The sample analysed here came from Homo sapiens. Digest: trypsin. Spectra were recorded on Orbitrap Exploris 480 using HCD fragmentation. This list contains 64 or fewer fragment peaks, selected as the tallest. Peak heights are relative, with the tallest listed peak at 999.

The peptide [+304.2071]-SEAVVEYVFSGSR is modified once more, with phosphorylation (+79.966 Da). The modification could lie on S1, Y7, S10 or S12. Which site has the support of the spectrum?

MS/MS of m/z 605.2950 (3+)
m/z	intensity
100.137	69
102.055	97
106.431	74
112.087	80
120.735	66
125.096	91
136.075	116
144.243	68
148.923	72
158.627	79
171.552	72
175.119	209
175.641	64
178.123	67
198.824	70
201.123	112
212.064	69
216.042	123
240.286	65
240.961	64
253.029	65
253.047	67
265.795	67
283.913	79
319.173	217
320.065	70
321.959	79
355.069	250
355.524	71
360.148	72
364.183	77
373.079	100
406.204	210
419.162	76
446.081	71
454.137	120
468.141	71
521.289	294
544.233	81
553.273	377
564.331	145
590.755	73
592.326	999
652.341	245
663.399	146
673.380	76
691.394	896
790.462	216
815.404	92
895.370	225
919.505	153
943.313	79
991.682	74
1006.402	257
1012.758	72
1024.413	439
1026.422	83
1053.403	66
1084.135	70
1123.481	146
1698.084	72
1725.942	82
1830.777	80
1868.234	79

Assigned site Y7: [+304.2071]-SEAVVEY[+79.9663]VFSGSR. Evidence: y4 at 406.204, y5 at 553.273 and y6 at 652.341. Fits Y7. Does not fit S10. The ions y3 at 319.173, y5 at 553.273 and y6 at 652.341 fit Y7 and not S12. Y7 fits b3 at 592.326, b4 at 691.394 and y8 at 1024.413; the alternative, S1, fails to.

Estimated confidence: very strong
Peak labels: y1 = 175.119, y3 = 319.173, y4 = 406.204, y5 = 553.273, y6 = 652.341, y7 = 895.370, y8 = 1024.413, y9 = 1123.481, b2 = 521.289, b3 = 592.326, b4 = 691.394, b5 = 790.462, b6 = 919.505, y8-18 = 1006.402, b4-18 = 673.380, a3 = 564.331, a4 = 663.399, internal EY[+79.9663]-18 = 355.069, internal EY[+79.9663] = 373.079, E immonium = 102.055, R-17 immonium = 112.087, Y immonium = 136.075, Y(ph) immonium = 216.042